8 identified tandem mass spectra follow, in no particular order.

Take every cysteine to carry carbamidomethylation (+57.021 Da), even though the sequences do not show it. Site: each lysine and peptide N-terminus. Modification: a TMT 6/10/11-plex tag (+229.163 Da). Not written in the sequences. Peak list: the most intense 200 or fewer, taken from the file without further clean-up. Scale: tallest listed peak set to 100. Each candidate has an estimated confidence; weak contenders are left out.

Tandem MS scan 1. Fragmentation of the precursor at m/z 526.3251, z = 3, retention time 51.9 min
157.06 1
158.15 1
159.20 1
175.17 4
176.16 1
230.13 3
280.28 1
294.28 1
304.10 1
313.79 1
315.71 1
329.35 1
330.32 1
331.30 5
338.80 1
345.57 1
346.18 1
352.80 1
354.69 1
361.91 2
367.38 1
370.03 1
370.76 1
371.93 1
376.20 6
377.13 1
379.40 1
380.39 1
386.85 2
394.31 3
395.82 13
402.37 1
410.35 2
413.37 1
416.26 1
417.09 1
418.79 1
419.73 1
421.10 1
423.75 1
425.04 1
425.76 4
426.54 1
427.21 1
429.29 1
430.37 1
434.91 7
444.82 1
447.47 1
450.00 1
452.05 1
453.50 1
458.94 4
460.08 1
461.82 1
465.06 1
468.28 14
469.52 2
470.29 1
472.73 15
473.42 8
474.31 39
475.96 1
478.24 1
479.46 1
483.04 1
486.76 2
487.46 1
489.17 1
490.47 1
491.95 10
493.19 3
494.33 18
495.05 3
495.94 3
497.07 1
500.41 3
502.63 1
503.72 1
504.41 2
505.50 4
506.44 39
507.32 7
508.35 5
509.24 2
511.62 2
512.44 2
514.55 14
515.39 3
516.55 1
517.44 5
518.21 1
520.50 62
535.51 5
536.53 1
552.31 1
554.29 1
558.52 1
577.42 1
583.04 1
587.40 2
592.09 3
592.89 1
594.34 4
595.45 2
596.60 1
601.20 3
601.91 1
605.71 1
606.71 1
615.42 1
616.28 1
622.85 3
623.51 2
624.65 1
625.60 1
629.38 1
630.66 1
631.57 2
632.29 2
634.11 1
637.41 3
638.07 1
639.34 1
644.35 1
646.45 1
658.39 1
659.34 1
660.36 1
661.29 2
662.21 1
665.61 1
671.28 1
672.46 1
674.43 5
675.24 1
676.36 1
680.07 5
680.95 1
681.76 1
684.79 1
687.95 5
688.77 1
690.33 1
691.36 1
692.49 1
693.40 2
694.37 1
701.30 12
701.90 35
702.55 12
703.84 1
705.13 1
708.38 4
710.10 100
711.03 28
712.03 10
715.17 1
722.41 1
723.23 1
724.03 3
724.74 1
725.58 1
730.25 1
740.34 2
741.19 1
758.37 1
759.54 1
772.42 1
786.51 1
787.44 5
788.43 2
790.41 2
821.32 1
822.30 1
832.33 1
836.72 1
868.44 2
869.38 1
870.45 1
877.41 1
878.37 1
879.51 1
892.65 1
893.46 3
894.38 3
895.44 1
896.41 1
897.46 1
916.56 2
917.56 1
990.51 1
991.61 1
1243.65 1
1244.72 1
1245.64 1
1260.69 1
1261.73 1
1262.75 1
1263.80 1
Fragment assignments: 175.17 y1; 394.31 b3++; 395.82 y4++; 458.94 b4++; 468.28 b6+++; 495.94 y6++; 520.50 parent-H2O+++; 587.40 b1; 637.41 b5++; 701.90 b6++; 787.44 b3; 788.43 b3 iso1; 916.56 b4; 917.56 b4 iso1
Peptide: KAEEKER, probability 95%
Monoisotopic mass: 1575.9553 Da
Intensity explained: 23%
Backbone bonds with an ion: 5 of 6

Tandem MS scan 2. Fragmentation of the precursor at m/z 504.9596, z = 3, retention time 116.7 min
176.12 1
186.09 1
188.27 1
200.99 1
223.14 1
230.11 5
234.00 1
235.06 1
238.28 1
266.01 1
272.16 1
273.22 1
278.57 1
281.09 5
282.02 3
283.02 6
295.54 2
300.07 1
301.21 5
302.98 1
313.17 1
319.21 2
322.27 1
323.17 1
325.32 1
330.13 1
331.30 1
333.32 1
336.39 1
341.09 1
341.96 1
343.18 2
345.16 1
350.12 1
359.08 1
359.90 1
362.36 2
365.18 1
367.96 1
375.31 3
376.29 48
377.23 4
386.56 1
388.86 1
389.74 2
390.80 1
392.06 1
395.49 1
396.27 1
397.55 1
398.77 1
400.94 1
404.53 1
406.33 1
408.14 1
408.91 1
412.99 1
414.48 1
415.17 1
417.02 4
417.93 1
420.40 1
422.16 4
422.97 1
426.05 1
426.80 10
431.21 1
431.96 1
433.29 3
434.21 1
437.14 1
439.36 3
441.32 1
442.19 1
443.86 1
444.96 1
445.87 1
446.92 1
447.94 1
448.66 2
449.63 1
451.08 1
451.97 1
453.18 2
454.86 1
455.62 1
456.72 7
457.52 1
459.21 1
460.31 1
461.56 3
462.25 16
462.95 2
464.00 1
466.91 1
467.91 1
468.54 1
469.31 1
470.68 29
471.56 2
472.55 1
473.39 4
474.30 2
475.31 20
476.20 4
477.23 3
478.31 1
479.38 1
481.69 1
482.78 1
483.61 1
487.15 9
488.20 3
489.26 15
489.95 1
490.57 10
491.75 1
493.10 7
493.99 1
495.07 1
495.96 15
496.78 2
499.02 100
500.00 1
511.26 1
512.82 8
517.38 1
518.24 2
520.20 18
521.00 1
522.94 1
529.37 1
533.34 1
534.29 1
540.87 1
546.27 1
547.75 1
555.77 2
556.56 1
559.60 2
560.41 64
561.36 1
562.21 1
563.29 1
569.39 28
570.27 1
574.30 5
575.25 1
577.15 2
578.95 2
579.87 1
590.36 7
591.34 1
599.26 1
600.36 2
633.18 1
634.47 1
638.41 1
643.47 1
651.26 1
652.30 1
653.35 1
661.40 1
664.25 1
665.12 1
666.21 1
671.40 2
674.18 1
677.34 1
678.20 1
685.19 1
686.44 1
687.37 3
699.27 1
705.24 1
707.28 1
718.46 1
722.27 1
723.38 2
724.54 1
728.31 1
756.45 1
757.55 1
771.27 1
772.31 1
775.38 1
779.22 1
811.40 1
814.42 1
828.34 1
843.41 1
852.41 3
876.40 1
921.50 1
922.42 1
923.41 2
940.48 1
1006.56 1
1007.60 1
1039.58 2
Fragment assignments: 362.36 b5++; 376.29 y1; 377.23 y1 iso1; 426.80 b6++; 462.25 b7++ or b2-H2O; 489.26 y2; 499.02 parent-H2O+++; 512.82 b8++; 560.41 b9-H2O++; 569.39 b9++; 590.36 y3; 591.34 y3 iso1; 723.38 b5; 724.54 b5 iso1; 852.41 b6
Peptide: SYTAAEATLK, probability 98%
Monoisotopic mass: 1511.8601 Da
Intensity explained: 49%
Backbone bonds with an ion: 5 of 9

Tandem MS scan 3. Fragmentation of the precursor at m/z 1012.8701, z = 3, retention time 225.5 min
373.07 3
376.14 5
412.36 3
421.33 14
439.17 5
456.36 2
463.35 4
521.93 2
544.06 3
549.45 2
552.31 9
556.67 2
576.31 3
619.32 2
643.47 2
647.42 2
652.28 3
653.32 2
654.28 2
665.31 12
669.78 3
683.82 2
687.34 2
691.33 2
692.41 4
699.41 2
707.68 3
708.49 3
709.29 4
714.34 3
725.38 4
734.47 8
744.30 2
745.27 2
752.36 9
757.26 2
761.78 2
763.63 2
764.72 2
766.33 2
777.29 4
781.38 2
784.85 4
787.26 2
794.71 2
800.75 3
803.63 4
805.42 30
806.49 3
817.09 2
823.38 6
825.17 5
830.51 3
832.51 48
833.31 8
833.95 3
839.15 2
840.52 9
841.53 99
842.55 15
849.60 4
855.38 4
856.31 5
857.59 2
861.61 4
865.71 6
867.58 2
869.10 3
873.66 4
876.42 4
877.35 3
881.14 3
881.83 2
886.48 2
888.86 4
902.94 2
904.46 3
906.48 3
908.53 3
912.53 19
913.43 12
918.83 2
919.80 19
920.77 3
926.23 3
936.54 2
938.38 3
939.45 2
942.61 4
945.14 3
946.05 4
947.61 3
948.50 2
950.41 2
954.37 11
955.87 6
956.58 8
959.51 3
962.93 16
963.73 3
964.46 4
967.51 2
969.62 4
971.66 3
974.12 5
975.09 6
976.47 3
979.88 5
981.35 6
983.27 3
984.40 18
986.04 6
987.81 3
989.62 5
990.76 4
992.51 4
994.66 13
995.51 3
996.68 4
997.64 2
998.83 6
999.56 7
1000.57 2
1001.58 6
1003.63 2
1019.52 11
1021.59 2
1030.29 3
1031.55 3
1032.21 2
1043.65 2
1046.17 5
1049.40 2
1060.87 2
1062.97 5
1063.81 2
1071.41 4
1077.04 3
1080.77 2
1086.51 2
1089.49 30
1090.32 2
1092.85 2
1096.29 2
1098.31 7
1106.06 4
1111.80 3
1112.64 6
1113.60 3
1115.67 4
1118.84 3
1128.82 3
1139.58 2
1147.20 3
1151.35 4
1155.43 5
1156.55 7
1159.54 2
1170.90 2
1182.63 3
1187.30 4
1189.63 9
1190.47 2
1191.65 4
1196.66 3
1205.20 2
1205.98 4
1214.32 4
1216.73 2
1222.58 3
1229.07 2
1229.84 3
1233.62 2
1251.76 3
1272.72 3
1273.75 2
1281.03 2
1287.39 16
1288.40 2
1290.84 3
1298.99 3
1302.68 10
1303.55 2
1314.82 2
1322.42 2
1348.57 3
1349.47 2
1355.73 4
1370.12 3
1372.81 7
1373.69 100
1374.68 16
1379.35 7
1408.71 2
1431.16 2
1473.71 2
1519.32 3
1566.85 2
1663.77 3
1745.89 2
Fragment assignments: 421.33 y6++; 463.35 y2; 647.42 y4; 830.51 b6; 832.51 y14++; 841.53 y6; 842.55 y6 iso1; 912.53 y7; 913.43 y7 iso1; 959.51 b7; 962.93 b16++; 999.56 y8; 1000.57 y8 iso1; 1019.52 b17++; 1089.49 b19-H2O++; 1112.64 y9; 1113.60 y9 iso1; 1189.63 b9; 1190.47 b9 iso1; 1302.68 b10; 1303.55 b10 iso1; 1373.69 b11; 1374.68 b11 iso1
Peptide: ELGDGEETELAPPEDLLSAPPALSK, probability 90%
Monoisotopic mass: 3035.5956 Da
Intensity explained: 39%
Backbone bonds with an ion: 11 of 24

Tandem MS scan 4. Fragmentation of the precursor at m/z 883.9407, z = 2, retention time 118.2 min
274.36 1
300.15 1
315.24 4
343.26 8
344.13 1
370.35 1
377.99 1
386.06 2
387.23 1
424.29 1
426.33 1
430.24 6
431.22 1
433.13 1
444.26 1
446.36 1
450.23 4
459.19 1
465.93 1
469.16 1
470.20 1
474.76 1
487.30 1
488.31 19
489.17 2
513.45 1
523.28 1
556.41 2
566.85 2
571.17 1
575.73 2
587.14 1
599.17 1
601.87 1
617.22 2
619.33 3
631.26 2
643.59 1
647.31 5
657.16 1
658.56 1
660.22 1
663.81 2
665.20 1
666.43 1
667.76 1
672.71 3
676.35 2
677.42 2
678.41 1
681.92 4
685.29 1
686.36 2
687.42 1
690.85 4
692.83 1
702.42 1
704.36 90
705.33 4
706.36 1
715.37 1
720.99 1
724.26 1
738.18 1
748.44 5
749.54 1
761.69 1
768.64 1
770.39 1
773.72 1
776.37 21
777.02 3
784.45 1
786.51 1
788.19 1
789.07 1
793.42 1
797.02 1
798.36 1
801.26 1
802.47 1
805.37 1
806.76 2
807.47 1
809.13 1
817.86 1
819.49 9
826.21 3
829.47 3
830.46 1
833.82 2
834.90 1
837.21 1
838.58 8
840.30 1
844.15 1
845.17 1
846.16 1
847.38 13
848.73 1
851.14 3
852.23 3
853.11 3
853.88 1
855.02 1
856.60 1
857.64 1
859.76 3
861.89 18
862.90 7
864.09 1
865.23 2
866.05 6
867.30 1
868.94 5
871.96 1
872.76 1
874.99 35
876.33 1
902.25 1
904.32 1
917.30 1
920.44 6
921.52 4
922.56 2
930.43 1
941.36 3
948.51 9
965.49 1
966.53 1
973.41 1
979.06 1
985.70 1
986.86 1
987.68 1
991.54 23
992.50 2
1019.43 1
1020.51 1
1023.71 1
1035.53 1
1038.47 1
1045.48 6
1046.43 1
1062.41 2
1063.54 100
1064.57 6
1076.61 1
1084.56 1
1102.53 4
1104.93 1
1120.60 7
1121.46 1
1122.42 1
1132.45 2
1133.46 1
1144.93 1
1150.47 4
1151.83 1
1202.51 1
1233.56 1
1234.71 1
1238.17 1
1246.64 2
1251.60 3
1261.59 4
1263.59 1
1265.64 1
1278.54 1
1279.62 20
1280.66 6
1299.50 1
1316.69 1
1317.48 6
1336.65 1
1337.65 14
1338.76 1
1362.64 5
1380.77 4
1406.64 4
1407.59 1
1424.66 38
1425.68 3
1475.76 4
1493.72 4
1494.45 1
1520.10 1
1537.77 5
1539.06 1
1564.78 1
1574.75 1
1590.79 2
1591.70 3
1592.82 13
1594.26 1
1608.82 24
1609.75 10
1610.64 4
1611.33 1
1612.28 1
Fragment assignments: 315.24 a1; 343.26 b1; 430.24 b2; 431.22 b2 iso1; 488.31 y4; 489.17 y4 iso1; 619.33 a4; 647.31 b4; 686.36 y6-H2O; 704.36 y6; 705.33 y6 iso1; 748.44 a5; 776.37 b5; 819.49 y7; 829.47 b6-H2O; 830.46 b6-H2O iso1; 847.38 b6; 874.99 parent-H2O++; 948.51 b7; 991.54 y9; 992.50 y9 iso1; 1045.48 b8-H2O; 1046.43 b8-H2O iso1; 1063.54 b8; 1064.57 b8 iso1; 1102.53 y10-H2O; 1120.60 y10; 1121.46 y10 iso1; 1150.47 b9; 1251.60 a10; 1261.59 b10-H2O; 1279.62 b10; 1337.65 y12; 1338.76 y12 iso1; 1362.64 b11-H2O; 1380.77 b11; 1406.64 y13-H2O; 1407.59 y13-H2O iso1; 1424.66 y13; 1425.68 y13 iso1; 1475.76 b12-H2O; 1493.72 b12; 1592.82 b13
Peptide: LSGCEATDSETLVR, probability 99%
Monoisotopic mass: 1765.8719 Da
Intensity explained: 64%
Backbone bonds with an ion: 12 of 13

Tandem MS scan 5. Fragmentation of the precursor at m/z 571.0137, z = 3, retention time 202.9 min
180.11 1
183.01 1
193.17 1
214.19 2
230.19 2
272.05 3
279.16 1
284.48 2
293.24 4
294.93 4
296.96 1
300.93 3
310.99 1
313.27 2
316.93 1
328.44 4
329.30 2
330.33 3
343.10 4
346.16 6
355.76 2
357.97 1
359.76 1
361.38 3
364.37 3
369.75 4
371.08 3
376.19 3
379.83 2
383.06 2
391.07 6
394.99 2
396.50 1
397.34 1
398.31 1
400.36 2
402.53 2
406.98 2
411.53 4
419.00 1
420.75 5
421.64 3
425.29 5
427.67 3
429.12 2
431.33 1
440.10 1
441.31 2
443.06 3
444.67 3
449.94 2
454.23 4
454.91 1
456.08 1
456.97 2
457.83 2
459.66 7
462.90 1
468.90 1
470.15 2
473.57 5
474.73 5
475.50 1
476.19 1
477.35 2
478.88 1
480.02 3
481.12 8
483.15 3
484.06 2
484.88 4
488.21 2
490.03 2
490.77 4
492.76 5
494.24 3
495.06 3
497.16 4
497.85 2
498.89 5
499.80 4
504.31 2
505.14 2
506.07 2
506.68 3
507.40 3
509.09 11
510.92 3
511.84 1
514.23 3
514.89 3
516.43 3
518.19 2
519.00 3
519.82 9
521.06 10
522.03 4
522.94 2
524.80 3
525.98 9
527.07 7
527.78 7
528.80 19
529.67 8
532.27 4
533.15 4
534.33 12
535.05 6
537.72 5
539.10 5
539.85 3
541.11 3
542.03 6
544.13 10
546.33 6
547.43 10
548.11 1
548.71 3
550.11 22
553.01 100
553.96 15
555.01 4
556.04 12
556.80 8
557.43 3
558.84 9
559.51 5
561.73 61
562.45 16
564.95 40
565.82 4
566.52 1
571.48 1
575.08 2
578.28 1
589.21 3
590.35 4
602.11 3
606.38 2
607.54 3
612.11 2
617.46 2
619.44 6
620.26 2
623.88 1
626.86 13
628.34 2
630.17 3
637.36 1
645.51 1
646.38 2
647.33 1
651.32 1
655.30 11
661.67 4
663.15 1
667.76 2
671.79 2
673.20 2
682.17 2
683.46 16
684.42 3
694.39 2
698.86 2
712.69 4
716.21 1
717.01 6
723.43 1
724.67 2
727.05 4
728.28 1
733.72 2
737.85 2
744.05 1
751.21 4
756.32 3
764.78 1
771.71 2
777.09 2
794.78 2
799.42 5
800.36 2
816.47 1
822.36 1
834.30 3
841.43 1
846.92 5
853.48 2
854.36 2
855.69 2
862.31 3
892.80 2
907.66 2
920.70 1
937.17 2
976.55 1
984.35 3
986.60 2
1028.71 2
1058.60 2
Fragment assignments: 459.66 y4; 626.86 b4
Peptide: ALVITIDTPVLGNR, probability 90%
Monoisotopic mass: 1710.0243 Da
Intensity explained: 2%
Backbone bonds with an ion: 2 of 13

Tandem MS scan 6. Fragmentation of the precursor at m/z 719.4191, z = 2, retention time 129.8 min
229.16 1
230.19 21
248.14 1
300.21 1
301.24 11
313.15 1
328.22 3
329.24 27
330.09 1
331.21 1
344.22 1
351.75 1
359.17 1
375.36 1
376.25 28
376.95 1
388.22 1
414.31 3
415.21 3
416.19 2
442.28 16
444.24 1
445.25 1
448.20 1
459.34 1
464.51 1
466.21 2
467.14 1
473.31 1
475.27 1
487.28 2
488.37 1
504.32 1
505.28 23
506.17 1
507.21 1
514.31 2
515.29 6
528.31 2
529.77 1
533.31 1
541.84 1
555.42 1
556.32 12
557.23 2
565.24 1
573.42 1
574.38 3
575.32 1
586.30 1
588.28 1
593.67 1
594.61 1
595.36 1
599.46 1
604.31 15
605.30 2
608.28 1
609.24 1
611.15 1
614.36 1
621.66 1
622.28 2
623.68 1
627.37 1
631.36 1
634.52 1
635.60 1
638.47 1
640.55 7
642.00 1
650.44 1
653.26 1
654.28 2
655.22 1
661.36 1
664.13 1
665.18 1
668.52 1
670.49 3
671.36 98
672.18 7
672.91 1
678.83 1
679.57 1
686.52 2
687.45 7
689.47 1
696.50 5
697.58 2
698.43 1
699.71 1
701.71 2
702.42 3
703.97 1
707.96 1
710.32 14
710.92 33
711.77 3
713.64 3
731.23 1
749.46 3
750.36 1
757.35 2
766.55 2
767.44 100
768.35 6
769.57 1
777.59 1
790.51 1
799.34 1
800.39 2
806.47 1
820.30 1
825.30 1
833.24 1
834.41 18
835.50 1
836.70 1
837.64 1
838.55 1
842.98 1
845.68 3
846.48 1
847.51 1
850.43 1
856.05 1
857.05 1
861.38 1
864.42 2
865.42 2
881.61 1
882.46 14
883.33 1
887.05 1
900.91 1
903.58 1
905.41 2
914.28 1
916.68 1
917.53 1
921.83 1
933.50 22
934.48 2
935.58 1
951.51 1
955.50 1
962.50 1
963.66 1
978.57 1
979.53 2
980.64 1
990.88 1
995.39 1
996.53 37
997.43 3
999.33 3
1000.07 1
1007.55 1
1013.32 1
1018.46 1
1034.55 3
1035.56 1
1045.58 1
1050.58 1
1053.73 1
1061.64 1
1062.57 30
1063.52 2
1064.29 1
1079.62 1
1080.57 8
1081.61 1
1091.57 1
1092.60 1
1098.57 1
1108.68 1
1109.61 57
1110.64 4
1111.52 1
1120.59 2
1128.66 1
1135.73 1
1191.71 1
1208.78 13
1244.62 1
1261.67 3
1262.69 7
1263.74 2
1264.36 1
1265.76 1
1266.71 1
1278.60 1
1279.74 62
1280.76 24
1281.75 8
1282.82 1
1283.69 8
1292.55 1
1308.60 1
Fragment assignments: 301.24 a1; 329.24 b1; 376.25 y1; 414.31 a2; 442.28 b2; 487.28 y2-H2O; 488.37 y2-H2O iso1; 505.28 y2; 506.17 y2 iso1; 556.32 b3; 557.23 b3 iso1; 604.31 y3; 605.30 y3 iso1; 654.28 b4-NH3; 655.22 b4-NH3 iso1; 671.36 b4; 672.18 b4 iso1; 710.32 parent-H2O++; 749.46 y4-H2O; 750.36 y4-H2O iso1; 767.44 y4; 768.35 y4 iso1; 834.41 b5; 835.50 b5 iso1; 864.42 y5-H2O; 865.42 y5-H2O iso1; 882.46 y5; 883.33 y5 iso1; 933.50 b6; 934.48 b6 iso1; 979.53 y6-NH3; 980.64 y6-NH3 iso1; 996.53 y6; 997.43 y6 iso1; 1034.55 a7; 1062.57 b7; 1063.52 b7 iso1; 1109.61 y7; 1110.64 y7 iso1
Peptide: VINDYVEK, probability 99%
Monoisotopic mass: 1436.8281 Da
Intensity explained: 62%
Backbone bonds with an ion: 7 of 7

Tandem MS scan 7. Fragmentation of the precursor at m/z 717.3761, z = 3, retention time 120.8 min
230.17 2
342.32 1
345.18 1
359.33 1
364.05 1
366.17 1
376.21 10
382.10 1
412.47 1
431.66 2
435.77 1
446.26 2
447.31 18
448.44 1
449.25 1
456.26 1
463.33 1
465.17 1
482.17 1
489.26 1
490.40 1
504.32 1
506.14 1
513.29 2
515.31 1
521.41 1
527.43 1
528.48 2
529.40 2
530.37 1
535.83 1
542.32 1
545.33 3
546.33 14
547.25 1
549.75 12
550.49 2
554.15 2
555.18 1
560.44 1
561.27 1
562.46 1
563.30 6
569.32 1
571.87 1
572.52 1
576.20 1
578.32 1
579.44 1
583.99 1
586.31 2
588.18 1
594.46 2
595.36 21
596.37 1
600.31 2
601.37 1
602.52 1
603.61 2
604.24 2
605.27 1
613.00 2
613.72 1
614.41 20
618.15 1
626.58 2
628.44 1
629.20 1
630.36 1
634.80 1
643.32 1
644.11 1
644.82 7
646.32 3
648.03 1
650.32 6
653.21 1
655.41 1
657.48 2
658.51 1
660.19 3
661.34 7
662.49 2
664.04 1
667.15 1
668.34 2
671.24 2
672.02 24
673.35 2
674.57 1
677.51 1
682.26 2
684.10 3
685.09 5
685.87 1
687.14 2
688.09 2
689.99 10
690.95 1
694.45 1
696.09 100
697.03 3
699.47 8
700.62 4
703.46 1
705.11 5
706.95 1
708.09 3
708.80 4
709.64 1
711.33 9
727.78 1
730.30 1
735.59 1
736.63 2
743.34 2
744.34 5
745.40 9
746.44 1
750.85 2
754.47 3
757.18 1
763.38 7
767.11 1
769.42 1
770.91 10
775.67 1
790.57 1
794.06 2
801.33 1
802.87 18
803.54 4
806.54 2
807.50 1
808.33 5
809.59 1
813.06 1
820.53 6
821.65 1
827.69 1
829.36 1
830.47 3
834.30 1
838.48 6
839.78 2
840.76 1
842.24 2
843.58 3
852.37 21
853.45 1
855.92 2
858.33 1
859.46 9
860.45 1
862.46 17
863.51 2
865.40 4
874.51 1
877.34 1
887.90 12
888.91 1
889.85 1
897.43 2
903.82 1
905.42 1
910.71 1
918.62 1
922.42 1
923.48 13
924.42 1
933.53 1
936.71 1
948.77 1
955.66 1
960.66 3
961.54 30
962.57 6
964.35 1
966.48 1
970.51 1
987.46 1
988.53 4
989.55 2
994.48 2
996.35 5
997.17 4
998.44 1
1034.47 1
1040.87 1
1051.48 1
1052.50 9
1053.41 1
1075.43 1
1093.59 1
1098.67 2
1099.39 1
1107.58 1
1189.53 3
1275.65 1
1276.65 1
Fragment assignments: 376.21 y1; 447.31 y2; 448.44 y2 iso1; 529.40 y3-NH3; 546.33 y3; 547.25 y3 iso1; 549.75 b7++; 595.36 y8++; 614.41 b8++; 644.82 y9++; 650.32 b3; 661.34 y4; 662.49 y4 iso1; 672.02 b9++; 711.33 parent-H2O+++; 745.40 b4-H2O or b10++; 763.38 b4; 802.87 b11++; 808.33 y5; 852.37 b12++; 862.46 b5; 863.51 b5 iso1; 887.90 b13++ or y13-H2O++; 923.48 y6; 924.42 y6 iso1; 961.54 b6; 962.57 b6 iso1; 1052.50 y7; 1053.41 y7 iso1; 1098.67 b7; 1189.53 y8
Peptide: QYELVVHEDM[+15.9949]DVAK, probability 99%
Monoisotopic mass: 2149.1131 Da
Intensity explained: 44%
Backbone bonds with an ion: 11 of 13

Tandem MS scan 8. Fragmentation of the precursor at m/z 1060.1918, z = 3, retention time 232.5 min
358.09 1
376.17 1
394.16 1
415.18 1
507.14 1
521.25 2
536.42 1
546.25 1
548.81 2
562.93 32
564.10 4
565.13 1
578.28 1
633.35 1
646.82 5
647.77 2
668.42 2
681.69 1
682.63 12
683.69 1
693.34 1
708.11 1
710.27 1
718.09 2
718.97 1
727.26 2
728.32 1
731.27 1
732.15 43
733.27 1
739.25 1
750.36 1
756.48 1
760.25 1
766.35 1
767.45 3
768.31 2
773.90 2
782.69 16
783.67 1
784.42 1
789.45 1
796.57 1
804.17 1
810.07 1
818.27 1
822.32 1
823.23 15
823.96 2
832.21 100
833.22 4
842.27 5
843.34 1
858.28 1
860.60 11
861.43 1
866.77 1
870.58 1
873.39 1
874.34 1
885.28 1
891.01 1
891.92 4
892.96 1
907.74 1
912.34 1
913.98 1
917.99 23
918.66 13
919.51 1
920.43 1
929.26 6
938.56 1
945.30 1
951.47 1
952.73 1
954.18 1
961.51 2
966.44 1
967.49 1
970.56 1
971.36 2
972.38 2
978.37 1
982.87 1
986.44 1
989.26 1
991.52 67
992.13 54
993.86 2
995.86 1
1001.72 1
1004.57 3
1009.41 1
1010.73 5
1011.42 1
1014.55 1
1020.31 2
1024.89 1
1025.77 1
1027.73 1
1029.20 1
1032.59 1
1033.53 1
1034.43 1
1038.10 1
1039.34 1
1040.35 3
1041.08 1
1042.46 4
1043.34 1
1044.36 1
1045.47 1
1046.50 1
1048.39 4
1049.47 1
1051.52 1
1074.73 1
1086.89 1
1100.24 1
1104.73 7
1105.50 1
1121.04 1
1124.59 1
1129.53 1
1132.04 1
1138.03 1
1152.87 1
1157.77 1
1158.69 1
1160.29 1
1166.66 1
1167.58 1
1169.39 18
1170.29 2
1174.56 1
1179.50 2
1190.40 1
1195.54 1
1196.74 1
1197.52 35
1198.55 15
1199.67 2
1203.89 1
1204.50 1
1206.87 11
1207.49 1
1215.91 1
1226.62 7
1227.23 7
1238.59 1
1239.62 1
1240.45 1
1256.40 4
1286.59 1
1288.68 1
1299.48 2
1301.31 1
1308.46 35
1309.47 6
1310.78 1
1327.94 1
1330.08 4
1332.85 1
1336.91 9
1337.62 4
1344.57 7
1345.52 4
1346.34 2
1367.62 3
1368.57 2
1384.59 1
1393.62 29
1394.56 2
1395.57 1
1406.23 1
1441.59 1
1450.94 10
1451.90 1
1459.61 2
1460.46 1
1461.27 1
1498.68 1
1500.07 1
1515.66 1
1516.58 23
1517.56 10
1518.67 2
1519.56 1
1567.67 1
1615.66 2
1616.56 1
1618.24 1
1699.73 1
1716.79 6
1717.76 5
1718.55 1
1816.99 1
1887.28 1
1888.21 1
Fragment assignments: 562.93 b6++; 646.82 b8++; 668.42 b4; 682.63 b9++; 727.26 y6; 728.32 y6 iso1; 732.15 b10++; 767.45 b5; 768.31 b5 iso1; 782.69 b11++; 823.23 b12-H2O++; 832.21 b12++; 842.27 y7; 843.34 y7 iso1; 860.60 b13++; 917.99 b14++; 991.52 b15++; 1040.35 b16++; 1104.73 b17++; 1169.39 b18++; 1179.50 y10-H2O; 1197.52 y10; 1198.55 y10 iso1; 1206.87 y20++; 1226.62 b19++; 1256.40 y21++; 1308.46 b20++; 1330.08 y22++; 1336.91 b21++; 1344.57 y11; 1345.52 y11 iso1; 1393.62 y24++ or b22++; 1450.94 b23++; 1459.61 y12; 1460.46 y12 iso1; 1516.58 y13; 1517.56 y13 iso1; 1615.66 y14; 1616.56 y14 iso1; 1716.79 y15; 1717.76 y15 iso1
Peptide: YGAFVKPAAVTVGDFPEEDYGLDEM, probability 99%
Monoisotopic mass: 3177.5622 Da
Intensity explained: 71%
Backbone bonds with an ion: 19 of 24

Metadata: organism=Rattus norvegicus. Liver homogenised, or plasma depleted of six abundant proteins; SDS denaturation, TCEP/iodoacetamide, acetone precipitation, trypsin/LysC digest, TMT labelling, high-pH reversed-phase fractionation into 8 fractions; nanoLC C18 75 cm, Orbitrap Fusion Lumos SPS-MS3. Experimental condition: strain: Han Wistar (RjHan:WI); time: 12 weeks on diet; diet: CDAA and CSAA animals mixed in one TMT plex. The protease here was trypsin. Instrument: Orbitrap Fusion Lumos, CID. MS2 resolution: low (0.5 m/z tolerance).